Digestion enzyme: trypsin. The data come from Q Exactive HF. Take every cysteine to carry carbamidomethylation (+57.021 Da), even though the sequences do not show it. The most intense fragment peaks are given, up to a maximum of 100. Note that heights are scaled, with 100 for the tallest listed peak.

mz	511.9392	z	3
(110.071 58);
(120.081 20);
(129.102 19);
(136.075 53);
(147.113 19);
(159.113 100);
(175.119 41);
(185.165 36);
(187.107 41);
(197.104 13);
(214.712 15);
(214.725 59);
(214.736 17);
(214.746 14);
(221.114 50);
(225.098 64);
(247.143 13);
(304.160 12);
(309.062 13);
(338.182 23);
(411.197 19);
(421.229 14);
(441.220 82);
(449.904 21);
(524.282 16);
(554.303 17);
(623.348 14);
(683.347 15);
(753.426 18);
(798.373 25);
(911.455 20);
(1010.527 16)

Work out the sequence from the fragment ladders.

The precursor, m/z 511.9392 with charge state 3+, has neutral mass 1532.796 Da.

y series, reading in from the C-terminus, initial value water plus a proton (19.018):
y1 175.119: +156.101 = R
y2 304.160: +129.041 = E
y3 441.220: +137.060 = H
y4 554.303: +113.083 = L/I
y5 683.347: +129.044 = E
y6 798.373: +115.026 = D
y7 911.455: +113.082 = L/I
y8 1010.527: +99.072 = V
Subtract the last y ion from the whole peptide (MH+): 523.28 = a gap that this step does not resolve

b ladder, read from the N-terminal end, beginning with a proton (1.007):
b2 187.107: +186.100 = a gap, perhaps S + V
b4 411.197: +224.090 = a gap, perhaps H + S
b5 524.282: +113.085 = L/I
b6 623.348: +99.066 = V

These singly charged ions give only part of the sequence: <gap 186.100><gap 224.090>LVLDELHER. L stands for leucine or isoleucine, which have the same mass.

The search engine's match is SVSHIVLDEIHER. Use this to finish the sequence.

186.100: SV, 186.100 by calculation
224.090: SH, 224.091 by calculation
The peptide's calculated mass is 1532.795 Da.

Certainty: 0.99
Fragment assignments:
110.071 → imm H
159.113 → a2
175.119 → y1
187.107 → b2
197.104 → internal SH-CO
221.114 → y3 2+
225.098 → internal SH
304.160 → y2
338.182 → internal SHI
411.197 → b4
441.220 → y3
449.904 → y11 3+
524.282 → b5
554.303 → y4
623.348 → b6
683.347 → y5
798.373 → y6
911.455 → y7
1010.527 → y8